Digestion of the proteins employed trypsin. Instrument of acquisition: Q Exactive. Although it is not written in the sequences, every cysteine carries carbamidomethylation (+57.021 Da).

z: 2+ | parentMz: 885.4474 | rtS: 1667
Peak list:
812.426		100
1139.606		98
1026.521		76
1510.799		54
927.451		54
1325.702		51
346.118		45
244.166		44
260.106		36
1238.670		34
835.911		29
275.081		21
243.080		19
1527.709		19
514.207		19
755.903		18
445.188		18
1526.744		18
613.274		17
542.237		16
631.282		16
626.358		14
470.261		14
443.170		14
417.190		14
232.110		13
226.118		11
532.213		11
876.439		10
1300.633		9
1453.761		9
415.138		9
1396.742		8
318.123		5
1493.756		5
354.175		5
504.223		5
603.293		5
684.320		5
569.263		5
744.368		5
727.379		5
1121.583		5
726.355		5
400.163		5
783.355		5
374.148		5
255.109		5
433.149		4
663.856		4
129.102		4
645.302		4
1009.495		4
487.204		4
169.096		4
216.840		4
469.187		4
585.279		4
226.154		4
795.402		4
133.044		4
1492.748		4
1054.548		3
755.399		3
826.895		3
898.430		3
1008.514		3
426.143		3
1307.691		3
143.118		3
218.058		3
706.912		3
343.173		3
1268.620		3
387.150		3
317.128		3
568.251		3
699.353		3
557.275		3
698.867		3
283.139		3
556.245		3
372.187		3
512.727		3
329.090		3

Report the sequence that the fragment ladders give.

Precursor m/z 885.4474 at 2+ works out to 1768.880 Da neutral mass.

Take water plus a proton (19.018) as the start and read the y series from the C-terminus:
y2 244.166: +225.148 = a gap consistent with K + P
y4 470.261: +226.095 = a gap consistent with E + P
y5 626.358: +156.097 = R
y6 755.399: +129.041 = E
y7 812.426: +57.027 = G
y8 927.451: +115.025 = D
y9 1026.521: +99.070 = V
y10 1139.606: +113.085 = L/I
y11 1238.670: +99.064 = V
y12 1325.702: +87.032 = S
y13 1396.742: +71.040 = A
y14 1453.761: +57.019 = G
y15 1510.799: +57.038 = G
Gap from the last y ion to MH+: 259.09 = a gap consistent with C(+57.02) + V, or M + Q

Start at 1.007 (a proton) and follow the b series from the N-terminus:
b2 260.106: +259.099 = a gap consistent with C(+57.02) + V, or M + Q
b3 317.128: +57.022 = G
b4 374.148: +57.020 = G
b5 445.188: +71.040 = A
b6 532.213: +87.025 = S
b7 631.282: +99.069 = V
b8 744.368: +113.086 = L/I
b? 1300.633: +556.265 = a stretch that the mass alone does not identify
b? 1526.744: +226.111 = a gap consistent with E + P
Final b -> MH+ less water: 225.13 = a gap consistent with K + P

What the steps support is (259.099 Da)GGASVLVDGER(226.111 Da)(225.148 Da); they leave the rest open. Read L as L or I.

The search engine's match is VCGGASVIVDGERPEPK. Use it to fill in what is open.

- VC[+57.0215]: calculated 259.099, observed 259.099
- PE: calculated 226.095, observed 226.111
- PK: calculated 225.148, observed 225.148
Its calculated mass is 1768.878 Da, and the precursor gives 1768.880.

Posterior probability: 0.99
Matched peaks:
ion	m/z
y1-H2O	129.102
immonium C(cam)	133.044
internal CG	218.058
y2-H2O	226.154
a2	232.110
y2	244.166
b2	260.106
internal CGG	275.081
b3	317.128
internal GER	343.173
internal CGGA	346.118
b4	374.148
a5	417.190
b5	445.188
y4	470.261
a6	504.223
b6-H2O	514.207
b6	532.213
a7	603.293
b7-H2O	613.274
y5	626.358
b7	631.282
y13^2	698.867
b14^2	699.353
b8-H2O	726.355
y14^2	727.379
b8	744.368
y6	755.399
y15^2	755.903
y7-NH3	795.402
y7	812.426
y16-H2O^2	826.895
y16^2	835.911
prec-H2O^2	876.439
y8	927.451
y9-H2O	1008.514
y9-NH3	1009.495
y9	1026.521
y10-H2O	1121.583
y10	1139.606
y11	1238.670
b13	1300.633
y12-H2O	1307.691
y12	1325.702
y13	1396.742
y14	1453.761
y15-NH3	1493.756
y15	1510.799
b15	1526.744